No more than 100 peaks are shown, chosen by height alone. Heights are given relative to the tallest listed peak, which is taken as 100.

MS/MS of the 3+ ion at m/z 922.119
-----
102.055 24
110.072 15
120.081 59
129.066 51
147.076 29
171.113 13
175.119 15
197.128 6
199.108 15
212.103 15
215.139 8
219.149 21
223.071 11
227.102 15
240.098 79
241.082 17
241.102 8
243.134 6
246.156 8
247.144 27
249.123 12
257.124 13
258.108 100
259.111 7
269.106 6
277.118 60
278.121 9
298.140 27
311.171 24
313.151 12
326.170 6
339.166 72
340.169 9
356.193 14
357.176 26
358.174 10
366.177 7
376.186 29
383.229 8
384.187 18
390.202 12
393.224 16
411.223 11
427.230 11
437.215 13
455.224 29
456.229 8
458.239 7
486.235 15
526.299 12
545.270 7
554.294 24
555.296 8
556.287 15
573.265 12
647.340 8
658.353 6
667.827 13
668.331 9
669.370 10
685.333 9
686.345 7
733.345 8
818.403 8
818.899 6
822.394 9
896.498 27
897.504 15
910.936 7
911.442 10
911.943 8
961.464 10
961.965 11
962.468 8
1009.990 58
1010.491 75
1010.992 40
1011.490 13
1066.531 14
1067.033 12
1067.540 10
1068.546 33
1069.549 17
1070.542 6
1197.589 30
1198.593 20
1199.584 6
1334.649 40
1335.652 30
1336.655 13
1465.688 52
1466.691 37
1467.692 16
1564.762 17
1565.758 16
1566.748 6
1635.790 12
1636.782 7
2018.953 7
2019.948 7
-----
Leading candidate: EQVFELPTGGAAVMHEGDNLLYFAR, almost certain, 99%
Mods: none; Elemental formula: C124H186N32O38S; Theoretical neutral mass: 2763.3327 Da; Explained intensity: 82%; Bonds covered: 18 of 24; Residues whose order the peaks leave open: E1-Q2, F4-E5, G9-A11, G17-D18, N19-L20
Assigned peaks: y1 = 175.119; y2 = 246.156; y3 = 393.224; y4 = 556.287; y5 = 669.370; y7 = 896.498; y9 = 1068.546; y10 = 1197.589; y11 = 1334.649; y11^2 = 667.827; y12 = 1465.688; y12^2 = 733.345; y13 = 1564.762; y14 = 1635.790; y14^2 = 818.403; y17^2 = 910.936; y18^2 = 961.464; y19^2 = 1009.990; y20^2 = 1066.531; b2 = 258.108; b3 = 357.176; b2-H2O = 240.098; b2-NH3 = 241.082; b3-H2O = 339.166; b4-H2O = 486.235; a1 = 102.055; internal-GA = 129.066; internal-AV = 171.113; internal-PT = 199.108; internal-EL-CO = 215.139; internal-VF-CO = 219.149; internal-EL = 243.134; internal-VF = 247.144; internal-FE-CO = 249.123; internal-GGAA = 257.124; internal-MH = 269.106; internal-FE = 277.118; internal-PTGG = 313.151; internal-VFE-H2O = 358.174; internal-VFE = 376.186; internal-PTGGA = 384.187; internal-FEL = 390.202; internal-PTGGAA = 455.224; immonium H = 110.072; immonium F = 120.081; b2-H2O M+1 = 241.102; b2 M+1 = 259.111; internal-FE M+1 = 278.121; b3-H2O M+1 = 340.169; internal-PTGGAA M+1 = 456.229; y11^2 M+1 = 668.331; y14^2 M+1 = 818.899; y7 M+1 = 897.504; y17^2 M+1 = 911.442; y17^2 M+2 = 911.943; y18^2 M+1 = 961.965; y18^2 M+2 = 962.468; y19^2 M+1 = 1010.491; y19^2 M+2 = 1010.992; y19^2 M+3 = 1011.490; y20^2 M+1 = 1067.033; y20^2 M+2 = 1067.540; y9 M+1 = 1069.549; y10 M+1 = 1198.593; y11 M+1 = 1335.652; y11 M+2 = 1336.655; y12 M+1 = 1466.691; y12 M+2 = 1467.692; y13 M+1 = 1565.758; y13 M+2 = 1566.748; y14 M+1 = 1636.782

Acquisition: Species: Synechococcus elongatus PCC 7942 = FACHB-805. Sample details: strain: PCC 7942; material: isolated thylakoid membranes; genotype: wild type; medium: BG11; treatment: growth light (40 µmol photons m-2 s-1); time: 14 days. The sample was digested using trypsin. Measured on Q Exactive.